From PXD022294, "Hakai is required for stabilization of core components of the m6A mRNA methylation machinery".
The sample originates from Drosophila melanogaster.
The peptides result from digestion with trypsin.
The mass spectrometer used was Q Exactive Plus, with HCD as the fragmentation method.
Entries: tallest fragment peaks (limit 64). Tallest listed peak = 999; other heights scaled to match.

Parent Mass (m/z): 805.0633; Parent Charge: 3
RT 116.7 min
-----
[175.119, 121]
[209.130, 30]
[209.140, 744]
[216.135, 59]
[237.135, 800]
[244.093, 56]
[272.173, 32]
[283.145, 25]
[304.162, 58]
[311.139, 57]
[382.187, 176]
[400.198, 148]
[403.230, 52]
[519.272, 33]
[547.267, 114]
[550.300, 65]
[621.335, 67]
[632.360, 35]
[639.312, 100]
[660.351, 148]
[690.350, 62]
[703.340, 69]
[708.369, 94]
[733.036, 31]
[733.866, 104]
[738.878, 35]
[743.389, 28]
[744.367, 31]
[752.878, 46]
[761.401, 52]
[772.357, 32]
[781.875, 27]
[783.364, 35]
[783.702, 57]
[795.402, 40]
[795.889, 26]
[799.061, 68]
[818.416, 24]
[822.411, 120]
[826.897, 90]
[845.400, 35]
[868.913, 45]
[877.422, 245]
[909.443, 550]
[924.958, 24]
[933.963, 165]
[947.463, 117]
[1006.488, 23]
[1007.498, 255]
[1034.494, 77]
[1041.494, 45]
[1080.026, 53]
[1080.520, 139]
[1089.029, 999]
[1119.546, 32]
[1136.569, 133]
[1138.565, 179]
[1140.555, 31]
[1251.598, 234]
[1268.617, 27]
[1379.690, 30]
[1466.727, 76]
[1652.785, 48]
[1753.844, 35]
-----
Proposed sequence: HVYFITGESKDQVSNSAFVER
Estimated confidence: 0.99
Mods: none | Elemental formula: C107H161N29O35 | Error: -1.2 ppm | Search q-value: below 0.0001 | Source protein: Heat shock protein 83 (Hsp83, P02828) | Location: 475-495 | Species: Drosophila melanogaster | Precursor neutral mass: 2412.168 Da | Residues the ladder does not order: none
Assigned peaks: 175.12: y1; 209.14: a2; 216.14: int. SK; 237.14: b2; 244.09: int. DQ; 283.15: int. YF-CO; 304.16: y2; 311.14: int. YF; 382.19: b3-H2O; 400.20: b3; 403.23: y3; 519.27: a4; 547.27: b4; 550.30: y4; 621.34: y5; 632.36: a5; 639.31: b11++; 660.35: b5; 690.35: y12++; 703.34: b12++; 708.37: y6; 733.87: y13++; 743.39: b6-H2O; 744.37: b13-NH3++; 752.88: b13++; 761.40: b6; 799.06: parent-H2O+++; 818.42: b7; 822.41: y7; 826.90: y15++; 868.91: y16-NH3++; 877.42: y16++; 909.44: y8; 924.96: y17-H2O++; 933.96: y17++; 947.46: b8; 1007.50: y18++; 1034.49: b9; 1080.03: y19-H2O++; 1080.52: y19-NH3++; 1089.03: y19++; 1119.55: y10-NH3; 1136.57: y10; 1138.57: y20++; 1251.60: y11; 1379.69: y12; 1466.73: y13; 1652.79: y15; 1753.84: y16